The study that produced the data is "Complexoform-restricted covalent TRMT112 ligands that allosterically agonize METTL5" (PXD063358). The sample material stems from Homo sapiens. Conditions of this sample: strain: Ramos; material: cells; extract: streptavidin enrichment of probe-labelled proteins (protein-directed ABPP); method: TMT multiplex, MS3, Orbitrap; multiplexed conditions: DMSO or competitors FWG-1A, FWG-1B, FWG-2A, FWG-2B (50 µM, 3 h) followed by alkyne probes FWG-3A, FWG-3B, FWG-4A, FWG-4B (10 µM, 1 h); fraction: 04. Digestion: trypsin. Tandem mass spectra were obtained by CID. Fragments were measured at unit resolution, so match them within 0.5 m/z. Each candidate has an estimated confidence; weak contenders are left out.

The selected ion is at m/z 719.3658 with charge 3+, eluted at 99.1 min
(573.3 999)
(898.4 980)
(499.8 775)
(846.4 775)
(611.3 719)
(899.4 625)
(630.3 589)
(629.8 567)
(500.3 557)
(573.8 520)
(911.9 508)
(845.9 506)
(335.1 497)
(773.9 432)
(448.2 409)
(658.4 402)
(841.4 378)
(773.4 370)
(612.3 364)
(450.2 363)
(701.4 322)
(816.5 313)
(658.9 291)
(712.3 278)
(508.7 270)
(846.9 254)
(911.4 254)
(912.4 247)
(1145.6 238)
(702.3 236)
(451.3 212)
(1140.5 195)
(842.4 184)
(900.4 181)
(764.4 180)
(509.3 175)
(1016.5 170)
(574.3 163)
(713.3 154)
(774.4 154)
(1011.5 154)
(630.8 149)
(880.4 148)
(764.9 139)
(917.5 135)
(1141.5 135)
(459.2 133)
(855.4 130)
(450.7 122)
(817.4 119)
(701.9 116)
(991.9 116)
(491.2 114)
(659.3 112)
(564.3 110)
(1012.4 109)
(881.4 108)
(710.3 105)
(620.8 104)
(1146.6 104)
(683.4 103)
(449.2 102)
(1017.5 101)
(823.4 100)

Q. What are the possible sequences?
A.
#1 [TMTpro]-GEPEVTVEIGETYLC[Carbamidomethyl]R - firm, 99%

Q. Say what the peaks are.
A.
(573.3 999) [b8^2+]
(898.4 980) [y7]
(499.8 775) [?]
(846.4 775) [?]
(611.3 719) [y4]
(899.4 625) [y7 iso1]
(630.3 589) [b9^2+]
(629.8 567) [?]
(500.3 557) [?]
(573.8 520) [?]
(911.9 508) [b14^2+]
(845.9 506) [b13-H2O^2+]
(335.1 497) [y2]
(773.9 432) [?]
(448.2 409) [y3]
(658.4 402) [b10^2+]
(841.4 378) [y6]
(773.4 370) [b12^2+]
(612.3 364) [y4 iso1]
(450.2 363) [?]
(701.4 322) [?]
(816.5 313) [b5]
(658.9 291) [?]
(712.3 278) [y5]
(508.7 270) [?]
(846.9 254) [?]
(911.4 254) [?]
(912.4 247) [?]
(1145.6 238) [b8]
(702.3 236) [?]
(451.3 212) [?]
(1140.5 195) [y9]
(842.4 184) [y6 iso1]
(900.4 181) [?]
(764.4 180) [b12-H2O^2+]
(509.3 175) [?]
(1016.5 170) [b7]
(574.3 163) [?]
(713.3 154) [y5 iso1]
(774.4 154) [?]
(1011.5 154) [y8]
(630.8 149) [?]
(880.4 148) [y7-H2O]
(764.9 139) [?]
(917.5 135) [b6]
(1141.5 135) [y9 iso1]
(459.2 133) [?]
(855.4 130) [?]
(450.7 122) [?]
(817.4 119) [b5 iso1]
(701.9 116) [?]
(991.9 116) [?]
(491.2 114) [b2]
(659.3 112) [?]
(564.3 110) [b8-H2O^2+]
(1012.4 109) [y8 iso1]
(881.4 108) [?]
(710.3 105) [?]
(620.8 104) [?]
(1146.6 104) [b8 iso1]
(683.4 103) [?]
(449.2 102) [y3 iso1]
(1017.5 101) [b7 iso1]
(823.4 100) [y6-H2O]

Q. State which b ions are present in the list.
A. b2, b5, b6, b7, b8, b9, b10, b12 and b14.